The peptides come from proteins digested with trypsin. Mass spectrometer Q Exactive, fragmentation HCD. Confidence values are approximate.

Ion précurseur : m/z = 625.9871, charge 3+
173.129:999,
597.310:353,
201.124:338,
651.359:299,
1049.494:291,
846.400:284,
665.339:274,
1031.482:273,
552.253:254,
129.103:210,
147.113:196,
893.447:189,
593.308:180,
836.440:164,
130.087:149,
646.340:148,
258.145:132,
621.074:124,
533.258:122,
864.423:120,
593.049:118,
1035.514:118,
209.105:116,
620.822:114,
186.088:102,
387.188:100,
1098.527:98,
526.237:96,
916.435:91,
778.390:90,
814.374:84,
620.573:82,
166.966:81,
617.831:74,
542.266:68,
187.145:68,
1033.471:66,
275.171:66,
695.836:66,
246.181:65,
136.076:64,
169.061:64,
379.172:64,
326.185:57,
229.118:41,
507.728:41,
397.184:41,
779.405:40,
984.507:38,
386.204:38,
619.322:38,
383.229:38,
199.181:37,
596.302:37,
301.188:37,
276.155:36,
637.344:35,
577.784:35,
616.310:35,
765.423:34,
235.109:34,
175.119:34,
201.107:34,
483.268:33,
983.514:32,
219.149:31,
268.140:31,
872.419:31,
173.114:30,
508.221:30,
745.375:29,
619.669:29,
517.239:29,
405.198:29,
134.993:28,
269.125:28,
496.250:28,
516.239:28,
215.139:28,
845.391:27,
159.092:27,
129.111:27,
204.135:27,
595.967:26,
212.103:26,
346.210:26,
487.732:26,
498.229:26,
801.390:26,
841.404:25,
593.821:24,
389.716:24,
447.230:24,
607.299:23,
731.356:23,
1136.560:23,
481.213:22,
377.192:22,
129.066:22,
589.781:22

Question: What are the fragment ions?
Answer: 147.11: y(1) +K | 275.17: y(2) +Q | 346.21: y(3) +A | 483.27: y(4) +H | 651.36: y(6) +PA | 326.19: y(6)++ | 779.41: y(7) +Q | 836.44: y(8) +G | 983.51: y(9) +F | 1098.53: y(10) +D | 209.11: b(2) +HA | 481.21: b(6) | 552.25: b(7) +A | 665.34: b(8) +L | 389.72: b(9)++ +L | 893.45: b(10) +D | 447.23: b(10)++ | 801.39: b(17)++ | 129.10: y(1)-H2O | 130.09: y(1)-NH3 | 258.15: y(2)-NH3 | 597.31: y(11)-H2O++ | 637.34: a(8) | 377.19: int(PAHA)

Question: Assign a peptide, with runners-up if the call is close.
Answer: HAGSAGALLDFGQPAHAQK
Assignment confidence: firm

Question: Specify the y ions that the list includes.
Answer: y1, y2, y3, y4, y6, y7, y8, y9 and y10.

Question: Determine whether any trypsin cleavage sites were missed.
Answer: No missed cleavages.

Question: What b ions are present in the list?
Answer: b2, b6, b7, b8, b9, b10 and b17.

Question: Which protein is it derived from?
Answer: Pleckstrin homology domain-containing family G member 3 (Plekhg3, Q4VAC9), residues 499 to 517.